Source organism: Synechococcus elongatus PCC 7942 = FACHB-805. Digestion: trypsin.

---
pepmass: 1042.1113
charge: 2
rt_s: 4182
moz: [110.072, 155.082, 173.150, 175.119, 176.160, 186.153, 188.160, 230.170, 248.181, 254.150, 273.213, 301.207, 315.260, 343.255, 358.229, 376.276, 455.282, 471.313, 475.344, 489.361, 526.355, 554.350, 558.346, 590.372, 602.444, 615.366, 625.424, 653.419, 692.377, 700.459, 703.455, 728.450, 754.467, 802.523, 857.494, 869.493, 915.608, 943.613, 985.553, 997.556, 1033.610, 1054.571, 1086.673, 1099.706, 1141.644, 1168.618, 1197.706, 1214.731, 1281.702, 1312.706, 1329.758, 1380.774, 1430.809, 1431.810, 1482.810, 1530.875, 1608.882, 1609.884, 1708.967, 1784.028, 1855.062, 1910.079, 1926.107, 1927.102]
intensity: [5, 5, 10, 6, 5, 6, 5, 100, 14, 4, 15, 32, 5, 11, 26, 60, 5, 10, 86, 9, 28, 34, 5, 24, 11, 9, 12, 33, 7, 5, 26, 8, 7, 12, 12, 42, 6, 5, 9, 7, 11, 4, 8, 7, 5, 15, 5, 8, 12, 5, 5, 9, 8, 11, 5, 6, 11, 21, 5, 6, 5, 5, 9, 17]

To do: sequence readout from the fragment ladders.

From precursor m/z 1042.1113 and charge 2+, the neutral mass comes to 2082.208 Da.

The y ions, taken from the C-terminus, build up from water plus a proton (19.018):
y1 376.276: +357.258 = K(+229.16)
y2 475.344: +99.068 = V
y3 590.372: +115.028 = D
y4 703.455: +113.083 = L/I
y5 802.523: +99.068 = V
y6 915.608: +113.085 = L/I
y8 1086.673: +171.065 = a gap that could be G + N
y9 1214.731: +128.058 = Q
y10 1329.758: +115.027 = D
y11 1430.809: +101.051 = T
From: last y ion; to: whole peptide (MH+); difference: 652.41 = a stretch that the mass alone does not identify

b fragments, read from the N-terminus, starting with one proton (1.007):
b1 301.207: +300.200 = A with the terminal +229.16
b2 358.229: +57.022 = G
b3 455.282: +97.053 = P
b4 554.350: +99.068 = V
b5 653.419: +99.069 = V
b6 754.467: +101.048 = T
b7 869.493: +115.026 = D
b8 997.556: +128.063 = Q
b9 1054.571: +57.015 = G
b10 1168.618: +114.047 = N
b11 1281.702: +113.084 = L/I
b12 1380.774: +99.072 = V
b14 1608.882: +228.108 = a gap that could be D + L/I, or E + V, or M + P
Subtract the last b ion from the whole peptide (MH+, less water): 456.32 = a gap that could be K(+229.16) + V

The peptide (+229.16)-AGPVVTDQGNLVLDVK(+229.16) is the match, with a theoretical mass of 2082.209 Da. Telling L from I takes more than these masses.

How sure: 0.99
Identified fragments:
- 376.276: y1+
- 475.344: y2+
- 590.372: y3+
- 703.455: y4+
- 802.523: y5+
- 915.608: y6+
- 1086.673: y8+
- 1214.731: y9+
- 1329.758: y10+
- 1430.809: y11+
- 301.207: b1+
- 358.229: b2+
- 455.282: b3+
- 554.350: b4+
- 653.419: b5+
- 754.467: b6+
- 869.493: b7+
- 997.556: b8+
- 1054.571: b9+
- 1168.618: b10+
- 1281.702: b11+
- 1380.774: b12+
- 1608.882: b14+
- 1197.706: y9-NH3+
- 1708.967: y14-NH3+
- 273.213: a1+
- 526.355: a4+
- 625.424: a5+
- 155.082: internal-GP
- 254.150: internal-GPV
- 230.170: whole tag
- 1431.810: y11+ 13C
- 1609.884: b14+ 13C